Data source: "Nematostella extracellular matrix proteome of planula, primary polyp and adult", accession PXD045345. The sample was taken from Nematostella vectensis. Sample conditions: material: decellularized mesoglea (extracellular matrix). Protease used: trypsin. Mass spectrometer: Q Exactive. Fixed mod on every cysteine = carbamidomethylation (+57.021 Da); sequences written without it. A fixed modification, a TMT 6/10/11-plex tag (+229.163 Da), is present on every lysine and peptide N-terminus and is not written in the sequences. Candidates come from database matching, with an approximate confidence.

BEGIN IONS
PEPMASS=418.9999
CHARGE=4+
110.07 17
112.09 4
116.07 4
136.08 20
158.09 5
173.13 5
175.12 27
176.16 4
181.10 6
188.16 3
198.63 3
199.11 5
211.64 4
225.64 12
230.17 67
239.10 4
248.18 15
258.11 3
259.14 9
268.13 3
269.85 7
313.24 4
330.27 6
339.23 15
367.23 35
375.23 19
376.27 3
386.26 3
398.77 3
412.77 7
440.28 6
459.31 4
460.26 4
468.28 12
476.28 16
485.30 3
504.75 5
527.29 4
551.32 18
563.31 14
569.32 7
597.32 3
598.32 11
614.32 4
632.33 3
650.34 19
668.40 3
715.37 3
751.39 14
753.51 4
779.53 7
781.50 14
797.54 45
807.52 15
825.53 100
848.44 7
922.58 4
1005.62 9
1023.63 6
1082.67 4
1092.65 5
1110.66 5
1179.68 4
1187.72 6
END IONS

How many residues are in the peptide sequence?
Residues: 11.

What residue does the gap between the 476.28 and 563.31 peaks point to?
The match is serine (S): gap 87.03, residue mass 87.03.

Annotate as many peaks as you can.
175.12: y1 +R
375.23: y3 +VT
476.28: y4 +T
563.31: y5 +S
650.34: y6 +S
751.39: y7 +T
848.44: y8 +P
367.23: b1 +H
468.28: b2 +T
825.53: b3 +K
922.58: b4 +P
1023.63: b5 +T
1110.66: b6 +S
158.09: y1-NH3
259.14: y2-NH3
632.33: y6-H2O
225.64: b2-H2O++
807.52: b3-H2O
1005.62: b5-H2O
1092.65: b6-H2O
1179.68: b7-H2O
339.23: a1
440.28: a2
797.54: a3
1082.67: a6
181.10: int(PT-H2O)
199.11: int(PT)
459.31: int(TK)
110.07: immonium H
112.09: immonium R-NH3
230.17: tag ion

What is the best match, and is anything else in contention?
* HTKPTSSTVTR [almost certain, 99%]

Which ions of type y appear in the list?
y1, y3, y4, y5, y6, y7 and y8.

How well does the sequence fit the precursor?
Referenced to the computed m/z of 418.9991, the error is +1.9 ppm.